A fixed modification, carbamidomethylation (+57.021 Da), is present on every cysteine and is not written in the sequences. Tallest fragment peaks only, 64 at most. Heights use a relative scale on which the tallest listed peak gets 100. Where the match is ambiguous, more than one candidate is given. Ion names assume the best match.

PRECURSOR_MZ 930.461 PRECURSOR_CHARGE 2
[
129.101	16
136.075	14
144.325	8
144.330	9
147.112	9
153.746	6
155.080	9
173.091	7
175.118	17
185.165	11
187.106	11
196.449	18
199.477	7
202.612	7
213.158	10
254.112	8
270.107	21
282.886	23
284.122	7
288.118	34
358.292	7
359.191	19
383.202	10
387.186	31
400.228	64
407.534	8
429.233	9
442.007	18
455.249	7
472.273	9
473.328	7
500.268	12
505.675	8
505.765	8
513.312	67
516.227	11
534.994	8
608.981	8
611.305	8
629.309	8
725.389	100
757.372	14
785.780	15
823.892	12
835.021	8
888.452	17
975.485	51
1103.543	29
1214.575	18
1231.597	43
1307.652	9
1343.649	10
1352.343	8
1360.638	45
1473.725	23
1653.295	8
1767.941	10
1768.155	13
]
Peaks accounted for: y1 +R (175.118), y3 +PQ (400.228), y4 +L (513.312), y6 +PD (725.389), y7 +Y (888.452), y8 +S (975.485), y9 +Q (1103.543), y10 +Q (1231.597), y11 +E (1360.638), y12 +L (1473.725), b2 +AT (173.091), b3 +D (288.118), b4 +V (387.186), b5 +L (500.268), b6 +E (629.309), b7 +Q (757.372), y3-NH3 (383.202), b2-H2O (155.080), b3-H2O (270.107), b6-H2O (611.305), a4 (359.191), a5 (472.273), internal VL-CO (185.165), internal VL (213.158), internal TDVL (429.233), Imm-Y (136.075)
Candidate: ATDVLEQQSYPDLPQR
Est. probability: 0.99
Mods: none
Calculated mass: 1858.9061 Da
Intensity explained: 67%
Measured neutral mass: 1858.907 Da
Order not fixed by the main ion series: A1-T2, P11-D12, P14-Q15

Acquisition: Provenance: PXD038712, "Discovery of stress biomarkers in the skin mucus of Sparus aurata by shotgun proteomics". Species sampled: Sparus aurata. Recorded for this sample: material: skin mucus; treatment: hypoxia. Protein cleavage by trypsin. Tandem mass spectra were obtained on Q Exactive.